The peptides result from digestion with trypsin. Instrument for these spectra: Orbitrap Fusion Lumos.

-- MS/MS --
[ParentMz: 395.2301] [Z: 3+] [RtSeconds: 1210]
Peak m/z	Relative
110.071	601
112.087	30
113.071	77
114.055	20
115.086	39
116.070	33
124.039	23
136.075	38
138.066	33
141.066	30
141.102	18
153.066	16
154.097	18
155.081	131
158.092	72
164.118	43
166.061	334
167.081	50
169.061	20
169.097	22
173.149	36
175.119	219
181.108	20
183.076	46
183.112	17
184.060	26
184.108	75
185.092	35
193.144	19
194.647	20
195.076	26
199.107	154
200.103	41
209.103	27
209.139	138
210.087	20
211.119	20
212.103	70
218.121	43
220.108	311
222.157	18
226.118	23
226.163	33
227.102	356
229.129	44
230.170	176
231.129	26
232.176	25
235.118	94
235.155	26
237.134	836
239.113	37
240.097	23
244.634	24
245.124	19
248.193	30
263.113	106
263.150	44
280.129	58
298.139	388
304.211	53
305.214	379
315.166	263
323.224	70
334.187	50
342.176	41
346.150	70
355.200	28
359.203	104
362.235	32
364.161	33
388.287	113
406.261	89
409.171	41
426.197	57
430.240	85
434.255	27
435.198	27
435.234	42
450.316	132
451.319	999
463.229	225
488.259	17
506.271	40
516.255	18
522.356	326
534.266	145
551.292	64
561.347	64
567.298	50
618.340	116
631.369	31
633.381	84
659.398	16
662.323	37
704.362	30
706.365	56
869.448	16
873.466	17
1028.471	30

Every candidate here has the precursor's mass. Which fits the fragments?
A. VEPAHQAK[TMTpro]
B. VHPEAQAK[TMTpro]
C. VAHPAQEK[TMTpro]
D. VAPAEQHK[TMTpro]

Which one? B, VHPEAQAK[TMTpro].

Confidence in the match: firm
Assigned peaks:
110.071 immonium H
209.139 a2
226.163 y1++
237.134 b2
280.129 int. PEA-H2O
298.139 int. PEA
305.214 cleaved tag
334.187 b3
346.150 int. HPE-H2O
364.161 int. HPE
426.197 int. PEAQ
435.198 int. HPEA
435.234 a4
451.319 y1
463.229 b4
506.271 a5
516.255 b5-H2O
522.356 y2
534.266 b5
662.323 b6